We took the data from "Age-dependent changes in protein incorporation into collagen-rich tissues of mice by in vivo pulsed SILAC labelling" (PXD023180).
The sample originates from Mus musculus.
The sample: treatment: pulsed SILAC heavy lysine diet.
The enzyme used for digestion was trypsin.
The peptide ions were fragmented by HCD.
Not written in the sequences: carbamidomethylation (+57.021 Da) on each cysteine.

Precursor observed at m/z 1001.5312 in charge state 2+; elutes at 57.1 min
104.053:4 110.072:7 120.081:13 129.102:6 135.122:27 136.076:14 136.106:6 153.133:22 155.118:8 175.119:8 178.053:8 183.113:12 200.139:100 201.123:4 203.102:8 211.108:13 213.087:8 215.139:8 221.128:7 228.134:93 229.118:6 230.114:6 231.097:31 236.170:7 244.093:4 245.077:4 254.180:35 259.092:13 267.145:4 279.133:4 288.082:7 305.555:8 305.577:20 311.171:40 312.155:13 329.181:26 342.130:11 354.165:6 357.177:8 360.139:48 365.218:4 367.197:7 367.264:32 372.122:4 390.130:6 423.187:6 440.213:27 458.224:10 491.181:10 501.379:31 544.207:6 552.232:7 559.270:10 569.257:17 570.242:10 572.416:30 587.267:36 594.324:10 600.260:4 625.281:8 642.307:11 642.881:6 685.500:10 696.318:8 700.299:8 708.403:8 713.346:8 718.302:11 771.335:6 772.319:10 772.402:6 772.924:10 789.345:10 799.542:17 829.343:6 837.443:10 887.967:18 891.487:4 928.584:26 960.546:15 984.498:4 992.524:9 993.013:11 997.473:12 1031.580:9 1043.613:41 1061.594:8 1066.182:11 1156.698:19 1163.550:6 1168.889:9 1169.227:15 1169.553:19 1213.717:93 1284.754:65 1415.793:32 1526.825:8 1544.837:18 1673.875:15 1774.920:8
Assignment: NLTEEMAGLDENIAK(+6)LTK(+6)
Confidence in the match: 99%
Alternative assignments: none found
Modified residues: a heavy SILAC label on K15 and a heavy SILAC label on K18
Theoretical neutral mass: 2001.0491 Da
Matched intensity: 79%
Backbone bonds with an ion: 16 of 17
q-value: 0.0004
Measured neutral mass: 2001.048 Da
Residues the ladder does not order: N1-L2
Assignments: 104.053 = imm(M), 135.122 = y1-H2O, 136.106 = y1-NH3, 153.133 = y1, 200.139 = a2, 201.123 = int LD-CO, 203.102 = int TE-CO, 211.108 = b2-NH3, 213.087 = int TE-H2O, 215.139 = int LT, 228.134 = b2, 229.118 = int LD, 231.097 = int TE, 236.170 = y2-H2O, 244.093 = int EN, 245.077 = int DE, 254.180 = y2, 259.092 = int EE, 311.171 = b3-H2O, 312.155 = b3-NH3, 329.181 = b3, 342.130 = int TEE-H2O, 357.177 = int ENI, 360.139 = int TEE, 367.264 = y3, 372.122 = int EEM-H2O, 390.130 = int EEM, 440.213 = b4-H2O, 458.224 = b4, 491.181 = int TEEM, 501.379 = y4, 559.270 = a5, 569.257 = b5-H2O, 570.242 = b5-NH3, 572.416 = y5, 587.267 = b5, 642.881 = y12++, 685.500 = y6, 700.299 = b6-H2O, 708.403 = y13++, 718.302 = b6, 771.335 = b7-H2O, 772.319 = b7-NH3, 772.924 = y14++, 789.345 = b7, 799.542 = y7, 829.343 = b8-NH3, 837.443 = y15++, 887.967 = y16++, 928.584 = y8, 992.524 = p-H2O++, 993.013 = p-NH3++, 1043.613 = y9, 1156.698 = y10, 1213.717 = y11, 1284.754 = y12, 1415.793 = y13, 1526.825 = y14-H2O, 1544.837 = y14, 1673.875 = y15, 1774.920 = y16